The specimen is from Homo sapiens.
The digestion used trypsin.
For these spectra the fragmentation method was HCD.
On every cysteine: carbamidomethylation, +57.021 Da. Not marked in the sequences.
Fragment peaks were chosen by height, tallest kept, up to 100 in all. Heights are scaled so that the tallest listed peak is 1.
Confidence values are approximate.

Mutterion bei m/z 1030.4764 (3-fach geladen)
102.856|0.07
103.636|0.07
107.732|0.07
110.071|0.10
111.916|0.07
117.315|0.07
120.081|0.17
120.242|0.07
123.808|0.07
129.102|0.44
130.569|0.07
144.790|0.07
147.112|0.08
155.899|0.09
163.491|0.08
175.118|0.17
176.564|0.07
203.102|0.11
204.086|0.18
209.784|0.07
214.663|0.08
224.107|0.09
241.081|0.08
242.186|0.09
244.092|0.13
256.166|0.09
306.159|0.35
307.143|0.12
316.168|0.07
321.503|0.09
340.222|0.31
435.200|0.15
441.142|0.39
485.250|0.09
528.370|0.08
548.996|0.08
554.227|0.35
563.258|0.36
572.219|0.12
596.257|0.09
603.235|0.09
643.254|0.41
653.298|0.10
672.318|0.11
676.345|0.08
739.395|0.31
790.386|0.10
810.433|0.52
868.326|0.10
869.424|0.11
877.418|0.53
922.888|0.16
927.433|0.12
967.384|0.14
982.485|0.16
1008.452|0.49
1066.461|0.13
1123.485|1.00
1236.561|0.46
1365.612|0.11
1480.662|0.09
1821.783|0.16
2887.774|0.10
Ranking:
  LKEAQNTCAMLTTFNEIDMSNIQEMR isolated at M+1: 60%
  LKEAQNTCAMLTTFN(deam)EIDMSNIQEMR: 15%
  LKEAQN(deam)TCAMLTTFNEIDMSNIQEMR: 10%
  LKEAQ(deam)NTCAMLTTFNEIDMSNIQEMR: 5%
Protein match: Dihydrolipoyllysine-residue succinyltransferase component of 2-oxoglutarate dehydrogenase complex, mitochondrial (DLST, P36957) | Species: Homo sapiens | Neutral mass: 3088.407 Da (M+1 peak)
What each peak is under the best match: 175.118 is y1 | 306.159 is y2 | 435.200 is y3 | 563.258 is y4 | 676.345 is y5 | 790.386 is y6 | 877.418 is y7 | 1008.452 is y8 | 1123.485 is y9 | 1236.561 is y10 | 1365.612 is y11 | 242.186 is b2 | 927.433 is b8-H2O | 672.318 is b12-H2O²⁺ | 316.168 is int(AML) | 120.081 is immonium F